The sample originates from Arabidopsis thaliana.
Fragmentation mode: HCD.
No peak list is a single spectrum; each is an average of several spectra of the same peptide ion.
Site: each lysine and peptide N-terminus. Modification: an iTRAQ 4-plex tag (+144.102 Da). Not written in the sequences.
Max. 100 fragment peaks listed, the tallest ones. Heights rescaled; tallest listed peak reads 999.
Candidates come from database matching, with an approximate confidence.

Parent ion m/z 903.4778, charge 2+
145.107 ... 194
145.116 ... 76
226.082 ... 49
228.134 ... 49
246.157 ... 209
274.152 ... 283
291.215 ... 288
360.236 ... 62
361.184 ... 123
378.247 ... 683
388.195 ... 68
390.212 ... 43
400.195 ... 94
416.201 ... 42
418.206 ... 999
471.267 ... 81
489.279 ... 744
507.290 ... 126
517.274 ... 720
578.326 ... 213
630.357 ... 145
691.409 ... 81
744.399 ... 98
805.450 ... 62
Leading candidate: ESGVINEQNLAESK
Est. probability: 99%
Formula: C70[13C]6H128N20[15N]2O28; Calculated mass: 1804.9410 Da; Share of listed intensity explained: 94%; Bond coverage: 12 of 13; Order taken from the database: E7-Q8
Peak assignments: intact tag 145.107 | int IN 228.134 | a1 246.157 | b1 274.152 | y1 291.215 | y2-H2O 360.236 | b2 361.184 | y2 378.247 | a3 390.212 | b3-H2O 400.195 | b3 418.206 | y3-H2O 489.279 | y3 507.290 | b4 517.274 | y4 578.326 | b5 630.357 | y5 691.409 | b6 744.399 | y6 805.450